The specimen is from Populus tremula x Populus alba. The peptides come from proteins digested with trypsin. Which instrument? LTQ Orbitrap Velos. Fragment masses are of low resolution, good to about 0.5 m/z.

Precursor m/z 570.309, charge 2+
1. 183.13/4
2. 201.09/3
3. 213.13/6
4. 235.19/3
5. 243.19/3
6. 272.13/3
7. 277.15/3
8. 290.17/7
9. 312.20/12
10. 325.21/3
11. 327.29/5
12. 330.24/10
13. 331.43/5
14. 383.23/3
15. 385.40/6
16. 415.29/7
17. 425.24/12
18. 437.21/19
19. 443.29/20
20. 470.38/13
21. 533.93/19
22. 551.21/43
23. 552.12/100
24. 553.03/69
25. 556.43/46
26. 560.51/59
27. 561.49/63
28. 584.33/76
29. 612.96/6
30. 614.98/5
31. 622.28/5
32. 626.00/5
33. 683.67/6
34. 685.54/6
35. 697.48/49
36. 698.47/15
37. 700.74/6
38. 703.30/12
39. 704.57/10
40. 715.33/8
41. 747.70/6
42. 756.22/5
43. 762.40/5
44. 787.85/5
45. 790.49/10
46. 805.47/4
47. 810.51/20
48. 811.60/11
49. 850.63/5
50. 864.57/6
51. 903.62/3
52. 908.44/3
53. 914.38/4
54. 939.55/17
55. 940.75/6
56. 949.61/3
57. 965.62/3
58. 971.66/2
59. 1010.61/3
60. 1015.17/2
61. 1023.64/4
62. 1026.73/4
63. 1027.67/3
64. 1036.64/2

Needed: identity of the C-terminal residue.
Residue: arginine (R).

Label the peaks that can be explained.
183.13 → b2-H2O
201.09 → b2
272.13 → y2-H2O
290.17 → y2
312.20 → b3-H2O
330.24 → b3
415.29 → a4
425.24 → b4-H2O
437.21 → y3
443.29 → b4
470.38 → y7 2+
556.43 → b5
561.49 → precursor-H2O 2+
584.33 → y4
697.48 → y5
698.47 → y5 isotope
810.51 → y6
811.60 → y6 isotope
850.63 → b7
939.55 → y7
940.75 → y7 isotope
965.62 → b8

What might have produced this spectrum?
LSEILFFDR [99%]

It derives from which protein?
Uncharacterized protein (POPTR_003G158100v4, A0ACC0T9L8, Populus trichocarpa), residues 171 to 179 (shared; other genes: 4).

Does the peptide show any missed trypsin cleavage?
No missed cleavages.